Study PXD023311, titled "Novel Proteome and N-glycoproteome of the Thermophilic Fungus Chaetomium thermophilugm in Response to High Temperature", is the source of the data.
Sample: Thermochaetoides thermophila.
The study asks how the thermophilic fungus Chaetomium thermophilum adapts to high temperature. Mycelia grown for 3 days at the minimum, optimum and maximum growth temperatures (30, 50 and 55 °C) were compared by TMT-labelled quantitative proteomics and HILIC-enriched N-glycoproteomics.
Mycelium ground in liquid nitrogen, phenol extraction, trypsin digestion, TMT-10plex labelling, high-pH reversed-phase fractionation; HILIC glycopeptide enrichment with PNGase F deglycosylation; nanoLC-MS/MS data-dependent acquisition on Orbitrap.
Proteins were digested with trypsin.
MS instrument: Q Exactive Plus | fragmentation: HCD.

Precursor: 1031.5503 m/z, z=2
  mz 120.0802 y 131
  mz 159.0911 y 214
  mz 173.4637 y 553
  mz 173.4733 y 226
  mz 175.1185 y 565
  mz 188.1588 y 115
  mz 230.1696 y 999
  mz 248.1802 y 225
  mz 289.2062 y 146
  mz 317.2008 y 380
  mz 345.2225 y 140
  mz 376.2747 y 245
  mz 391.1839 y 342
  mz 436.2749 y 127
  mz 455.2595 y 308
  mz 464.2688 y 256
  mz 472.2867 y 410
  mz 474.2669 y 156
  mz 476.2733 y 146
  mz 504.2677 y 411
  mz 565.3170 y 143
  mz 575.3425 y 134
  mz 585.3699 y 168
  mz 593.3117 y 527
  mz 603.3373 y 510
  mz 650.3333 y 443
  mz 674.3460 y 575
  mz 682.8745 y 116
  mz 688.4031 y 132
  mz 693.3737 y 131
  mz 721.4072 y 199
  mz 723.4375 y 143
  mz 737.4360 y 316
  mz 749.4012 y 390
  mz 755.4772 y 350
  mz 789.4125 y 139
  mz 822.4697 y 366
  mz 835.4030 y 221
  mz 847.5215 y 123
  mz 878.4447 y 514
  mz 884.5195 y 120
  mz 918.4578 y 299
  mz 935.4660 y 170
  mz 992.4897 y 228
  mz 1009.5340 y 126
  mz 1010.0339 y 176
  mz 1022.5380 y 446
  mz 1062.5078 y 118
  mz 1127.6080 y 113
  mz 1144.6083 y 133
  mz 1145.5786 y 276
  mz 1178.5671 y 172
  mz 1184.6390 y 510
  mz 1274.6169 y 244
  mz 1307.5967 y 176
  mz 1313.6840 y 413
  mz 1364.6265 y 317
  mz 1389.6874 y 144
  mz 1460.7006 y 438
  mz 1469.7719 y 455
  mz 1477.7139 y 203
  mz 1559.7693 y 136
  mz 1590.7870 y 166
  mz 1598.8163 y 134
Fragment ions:
mz,ion
120.0802,immonium F
159.0911,immonium W
175.1185,y1
230.1696,tag ion
289.2062,a1
317.2008,b1
436.2749,a2
455.2595,y4-NH3
464.2688,b2
472.2867,y4
565.3170,a3
585.3699,y5
593.3117,b3
650.3333,b4
721.4072,a5
749.4012,b5
755.4772,y7
878.4447,b6
884.5195,y8
935.4660,b7
992.4897,b8
1022.5380,p-H2O 2+
1127.6080,y10
1178.5671,b9
1184.6390,y11
1307.5967,b10
1313.6840,y12
1364.6265,b11
1469.7719,y14
1477.7139,b12
1590.7870,b13
1598.8163,y15
Peptide candidates:
1) (tmt)-SFEGVEGGWEGILPTVR (confidence 90%)
Modifications: a TMT 6/10/11-plex tag on the N-terminus
Chemical formula: C91[13C]4H145N22[15N]O28
Explained intensity: 57%
Source protein: cyclin-dependent kinase (CTHT_0036610, G0S7K2)
Protein's organism: Chaetomium thermophilum